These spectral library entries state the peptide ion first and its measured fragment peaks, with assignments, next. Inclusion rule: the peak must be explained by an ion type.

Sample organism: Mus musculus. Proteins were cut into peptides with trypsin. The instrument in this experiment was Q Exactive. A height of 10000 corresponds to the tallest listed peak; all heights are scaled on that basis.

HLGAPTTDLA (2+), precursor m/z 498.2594
110.072 (rel. int. 2615) imm H
185.128 (rel. int. 633) y2-H2O
203.139 (rel. int. 2190) y2
223.155 (rel. int. 1782) a2
238.635 (rel. int. 832) b5(2+)
251.150 (rel. int. 4075) b2
280.153 (rel. int. 573) b6-H2O(2+)
289.158 (rel. int. 784) b6(2+)
308.172 (rel. int. 1254) b3
330.676 (rel. int. 582) b7-H2O(2+)
351.214 (rel. int. 936) a4
379.210 (rel. int. 8711) b4
388.190 (rel. int. 778) b8-H2O(2+)
415.181 (rel. int. 2062) internal-PTTD
476.259 (rel. int. 455) b5
559.298 (rel. int. 1479) b6-H2O
577.308 (rel. int. 1666) b6
660.348 (rel. int. 1224) b7-H2O
678.354 (rel. int. 540) b7
775.372 (rel. int. 1192) b8-H2O
793.383 (rel. int. 10000) b8
Assignment confidence: near certain

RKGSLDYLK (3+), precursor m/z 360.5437
101.108 (rel. int. 409) imm K
112.087 (rel. int. 1017) imm R-NH3
129.102 (rel. int. 10000) y1-H2O
130.086 (rel. int. 7290) y1-NH3
136.076 (rel. int. 6499) imm Y
147.113 (rel. int. 7642) y1
162.610 (rel. int. 670) b3-H2O(2+)
206.127 (rel. int. 519) b4-H2O(2+)
242.186 (rel. int. 509) y2-H2O
260.196 (rel. int. 2559) y2
262.668 (rel. int. 407) b5-H2O(2+)
285.203 (rel. int. 534) b2
320.180 (rel. int. 452) b6-H2O(2+)
329.186 (rel. int. 1990) b6(2+)
342.223 (rel. int. 631) b3
354.540 (rel. int. 882) precursor-H2O(3+)
401.261 (rel. int. 631) a4
410.717 (rel. int. 1036) b7(2+)
411.249 (rel. int. 824) b4-H2O
423.259 (rel. int. 1482) y3
429.255 (rel. int. 1097) b4
538.286 (rel. int. 2460) y4
542.340 (rel. int. 496) b5
639.355 (rel. int. 712) b6-H2O
651.369 (rel. int. 458) y5
657.367 (rel. int. 4446) b6
792.434 (rel. int. 599) a7
820.430 (rel. int. 1360) b7
Assignment confidence: near certain

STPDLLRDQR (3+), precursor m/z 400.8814
101.072 (rel. int. 185) imm Q
112.087 (rel. int. 452) imm R-NH3
158.092 (rel. int. 220) y1-NH3
161.092 (rel. int. 4141) a2
175.119 (rel. int. 1649) y1
189.087 (rel. int. 2620) b2
258.144 (rel. int. 388) a3
285.168 (rel. int. 399) y2-H2O
286.149 (rel. int. 723) y2-NH3
303.177 (rel. int. 10000) y2
326.172 (rel. int. 602) internal-PDL
338.189 (rel. int. 2408) y8(3+)
344.197 (rel. int. 203) y5(2+)
458.254 (rel. int. 3665) y7(2+)
506.780 (rel. int. 6631) y8(2+)
557.284 (rel. int. 491) y4-NH3
595.353 (rel. int. 217) internal-PDLLR
670.359 (rel. int. 573) y5-NH3
710.383 (rel. int. 2998) internal-PDLLRD
783.442 (rel. int. 160) b7
Assignment confidence: near certain

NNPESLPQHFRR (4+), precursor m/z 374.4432
101.071 (rel. int. 137) imm Q
102.056 (rel. int. 172) imm E
110.071 (rel. int. 626) imm H
112.087 (rel. int. 523) imm R-NH3
120.081 (rel. int. 2771) imm F
157.108 (rel. int. 150) y1-H2O
158.092 (rel. int. 173) y1-NH3
175.119 (rel. int. 2703) y1
198.124 (rel. int. 179) internal-PQ-CO
199.109 (rel. int. 710) internal-PE-CO
201.098 (rel. int. 164) a2
212.066 (rel. int. 790) b2-NH3
226.118 (rel. int. 600) internal-PQ
227.102 (rel. int. 795) internal-PE
229.093 (rel. int. 839) b2
280.824 (rel. int. 1239) y6(3+)
296.124 (rel. int. 1141) internal-PES-H2O
299.664 (rel. int. 180) y4-NH3(2+)
308.177 (rel. int. 1028) y4(2+)
309.119 (rel. int. 144) b3-NH3
314.134 (rel. int. 1680) internal-PES
326.146 (rel. int. 306) b3
363.696 (rel. int. 627) y5-NH3(2+)
372.206 (rel. int. 1632) y5(2+)
412.220 (rel. int. 1273) y6-NH3(2+)
420.732 (rel. int. 10000) y6(2+)
422.896 (rel. int. 120) y10(3+)
423.230 (rel. int. 177) y10(3+) isotope
438.162 (rel. int. 158) b4-NH3
455.191 (rel. int. 269) b4
461.262 (rel. int. 187) y3-NH3
477.274 (rel. int. 413) y7(2+)
478.287 (rel. int. 136) y3
520.792 (rel. int. 1635) y8(2+)
525.198 (rel. int. 345) b5-NH3
542.218 (rel. int. 174) b5
576.308 (rel. int. 504) y9-H2O(2+)
576.799 (rel. int. 156) y9-NH3(2+)
585.312 (rel. int. 1554) y9(2+)
598.322 (rel. int. 587) y4-NH3
615.349 (rel. int. 152) y4
666.344 (rel. int. 341) internal-PQHFR
726.376 (rel. int. 293) y5-NH3
823.433 (rel. int. 146) y6-NH3
Assignment confidence: near certain

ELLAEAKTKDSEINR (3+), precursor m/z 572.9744
102.055 (rel. int. 1792) a1
175.119 (rel. int. 1897) y1
215.139 (rel. int. 10000) a2
225.123 (rel. int. 2092) b2-H2O
243.133 (rel. int. 4506) b2
254.113 (rel. int. 4510) internal-AEA-H2O
272.123 (rel. int. 5455) internal-AEA
289.160 (rel. int. 403) y2
314.171 (rel. int. 943) internal-LAE
329.182 (rel. int. 721) internal-EAK
338.207 (rel. int. 2326) b3-H2O
356.216 (rel. int. 771) b3
385.208 (rel. int. 3066) internal-LAEA
402.244 (rel. int. 1273) y3
409.246 (rel. int. 630) b4-H2O
454.570 (rel. int. 747) y12(3+)
481.747 (rel. int. 771) y8(2+)
492.266 (rel. int. 1010) y13(3+)
545.795 (rel. int. 1579) y9(2+)
566.968 (rel. int. 2003) precursor-H2O(3+)
581.316 (rel. int. 4965) y10(2+)
618.320 (rel. int. 2855) y5
636.828 (rel. int. 3039) y11-H2O(2+)
645.836 (rel. int. 3995) y11(2+)
672.348 (rel. int. 719) y12-H2O(2+)
672.850 (rel. int. 820) y12-H2O(2+) isotope
681.353 (rel. int. 8582) y12(2+)
729.379 (rel. int. 812) y13-NH3(2+)
733.350 (rel. int. 3074) y6
737.896 (rel. int. 7743) y13(2+)
861.441 (rel. int. 2024) y7
944.471 (rel. int. 428) y8-H2O
962.485 (rel. int. 3607) y8
1090.584 (rel. int. 408) y9
Assignment confidence: near certain

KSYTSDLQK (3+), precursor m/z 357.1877
101.071 (rel. int. 1744) imm Q
101.108 (rel. int. 508) a1
129.102 (rel. int. 10000) y1-H2O
130.086 (rel. int. 2634) y1-NH3
136.076 (rel. int. 4590) imm Y
147.113 (rel. int. 3823) y1
181.098 (rel. int. 490) b3-H2O(2+)
194.631 (rel. int. 519) y3(2+)
198.124 (rel. int. 1006) b2-H2O
199.108 (rel. int. 903) b2-NH3
216.134 (rel. int. 1317) b2
231.621 (rel. int. 739) b4-H2O(2+)
257.160 (rel. int. 3389) y2-H2O
258.144 (rel. int. 5508) y2-NH3
275.171 (rel. int. 2279) y2
316.151 (rel. int. 615) internal-SDL
351.202 (rel. int. 500) a3
361.186 (rel. int. 1234) b3-H2O
379.196 (rel. int. 2153) b3
388.255 (rel. int. 3518) y3
480.243 (rel. int. 883) b4
486.253 (rel. int. 591) y4-NH3
503.282 (rel. int. 3743) y4
549.265 (rel. int. 476) b5-H2O
572.306 (rel. int. 659) y5-H2O
573.290 (rel. int. 433) y5-NH3
590.315 (rel. int. 2463) y5
664.295 (rel. int. 439) b6-H2O
682.307 (rel. int. 925) b6
Assignment confidence: near certain